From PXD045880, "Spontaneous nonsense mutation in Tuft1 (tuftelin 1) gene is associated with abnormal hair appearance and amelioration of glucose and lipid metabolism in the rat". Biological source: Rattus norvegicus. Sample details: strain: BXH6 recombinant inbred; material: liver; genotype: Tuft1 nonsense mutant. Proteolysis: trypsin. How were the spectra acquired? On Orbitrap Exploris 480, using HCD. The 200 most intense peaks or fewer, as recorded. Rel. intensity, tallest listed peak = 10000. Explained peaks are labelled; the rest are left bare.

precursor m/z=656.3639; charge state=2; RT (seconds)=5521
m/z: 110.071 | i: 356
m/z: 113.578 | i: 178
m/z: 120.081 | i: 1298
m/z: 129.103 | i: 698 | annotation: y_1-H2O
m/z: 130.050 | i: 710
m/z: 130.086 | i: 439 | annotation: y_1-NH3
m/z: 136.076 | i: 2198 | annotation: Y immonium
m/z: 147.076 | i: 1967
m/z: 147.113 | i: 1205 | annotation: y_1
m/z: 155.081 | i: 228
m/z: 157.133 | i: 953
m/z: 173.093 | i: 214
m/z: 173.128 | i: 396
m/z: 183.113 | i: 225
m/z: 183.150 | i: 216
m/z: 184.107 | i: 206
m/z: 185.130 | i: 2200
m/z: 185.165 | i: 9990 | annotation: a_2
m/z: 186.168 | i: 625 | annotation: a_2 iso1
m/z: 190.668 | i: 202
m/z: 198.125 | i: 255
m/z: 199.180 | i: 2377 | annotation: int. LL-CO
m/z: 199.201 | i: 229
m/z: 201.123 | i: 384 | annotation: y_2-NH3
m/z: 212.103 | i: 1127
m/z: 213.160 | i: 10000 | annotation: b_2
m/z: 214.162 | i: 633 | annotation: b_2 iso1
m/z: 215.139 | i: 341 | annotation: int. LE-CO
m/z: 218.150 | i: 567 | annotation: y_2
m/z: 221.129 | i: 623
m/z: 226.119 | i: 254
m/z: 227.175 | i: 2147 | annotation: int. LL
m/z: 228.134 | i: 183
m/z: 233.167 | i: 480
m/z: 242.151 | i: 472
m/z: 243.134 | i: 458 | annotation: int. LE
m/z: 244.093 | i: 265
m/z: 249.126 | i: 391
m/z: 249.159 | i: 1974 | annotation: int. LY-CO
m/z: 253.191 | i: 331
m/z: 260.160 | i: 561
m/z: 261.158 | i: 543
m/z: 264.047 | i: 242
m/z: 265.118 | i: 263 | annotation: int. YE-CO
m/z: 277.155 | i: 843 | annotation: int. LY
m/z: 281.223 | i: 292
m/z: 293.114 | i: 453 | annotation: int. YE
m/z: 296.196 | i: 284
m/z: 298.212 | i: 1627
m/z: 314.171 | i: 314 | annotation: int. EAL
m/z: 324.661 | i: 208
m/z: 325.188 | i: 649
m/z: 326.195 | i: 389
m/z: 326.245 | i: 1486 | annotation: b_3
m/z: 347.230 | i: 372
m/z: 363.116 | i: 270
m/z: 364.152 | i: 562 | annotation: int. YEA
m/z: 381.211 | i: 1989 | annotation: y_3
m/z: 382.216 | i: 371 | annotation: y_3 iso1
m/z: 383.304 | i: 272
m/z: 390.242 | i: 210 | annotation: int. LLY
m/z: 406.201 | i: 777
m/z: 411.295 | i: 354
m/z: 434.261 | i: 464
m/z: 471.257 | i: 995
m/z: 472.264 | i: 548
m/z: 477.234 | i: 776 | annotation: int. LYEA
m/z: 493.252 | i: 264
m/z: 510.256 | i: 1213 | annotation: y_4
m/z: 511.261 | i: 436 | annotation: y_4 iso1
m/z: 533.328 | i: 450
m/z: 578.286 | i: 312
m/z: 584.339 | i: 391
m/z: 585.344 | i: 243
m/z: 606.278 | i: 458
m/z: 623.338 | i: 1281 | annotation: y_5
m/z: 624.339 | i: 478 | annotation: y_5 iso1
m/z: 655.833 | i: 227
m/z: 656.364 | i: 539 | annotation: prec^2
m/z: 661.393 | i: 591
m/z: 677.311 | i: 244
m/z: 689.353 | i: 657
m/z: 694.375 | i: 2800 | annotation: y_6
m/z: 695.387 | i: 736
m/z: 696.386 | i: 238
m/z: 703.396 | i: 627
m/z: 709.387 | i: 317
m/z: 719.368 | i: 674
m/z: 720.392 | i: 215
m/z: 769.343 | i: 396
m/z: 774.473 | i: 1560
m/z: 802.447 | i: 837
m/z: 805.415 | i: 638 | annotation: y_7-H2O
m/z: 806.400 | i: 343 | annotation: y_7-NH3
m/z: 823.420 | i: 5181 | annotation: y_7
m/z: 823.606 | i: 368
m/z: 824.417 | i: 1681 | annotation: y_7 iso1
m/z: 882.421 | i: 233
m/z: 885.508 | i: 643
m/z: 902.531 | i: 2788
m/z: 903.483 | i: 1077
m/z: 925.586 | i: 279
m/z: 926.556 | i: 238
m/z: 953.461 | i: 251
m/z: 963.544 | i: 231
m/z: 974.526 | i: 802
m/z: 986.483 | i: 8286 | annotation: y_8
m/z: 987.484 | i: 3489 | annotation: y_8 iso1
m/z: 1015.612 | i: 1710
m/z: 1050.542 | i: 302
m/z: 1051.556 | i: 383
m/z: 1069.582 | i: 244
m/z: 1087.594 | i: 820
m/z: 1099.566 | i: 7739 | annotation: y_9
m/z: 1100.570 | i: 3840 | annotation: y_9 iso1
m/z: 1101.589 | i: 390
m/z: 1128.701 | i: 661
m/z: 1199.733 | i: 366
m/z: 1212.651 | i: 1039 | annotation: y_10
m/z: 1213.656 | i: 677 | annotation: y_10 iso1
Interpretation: VLLYEALEYAK [0.99]
Modified residues: none
Precursor error: +0.8 ppm
Intensity explained: 65%
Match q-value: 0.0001
Protein match: Regulator of microtubule dynamics protein 1 (Rmdn1, Q4G069)
Organism: Rattus norvegicus
Measured neutral mass: 1310.713 Da
Stretches of unproven order: none
Probable second peptide in the scan: LALIQLQVSSIK [z=2] - 185.130 is b_2 | 298.212 is b_3 | 347.230 is y_3 | 411.295 is b_4 | 434.261 is y_4 | 533.328 is y_5 | 774.473 is y_7 | 902.531 is y_8 | 1015.612 is y_9 | 1128.701 is y_10 | 1199.733 is y_11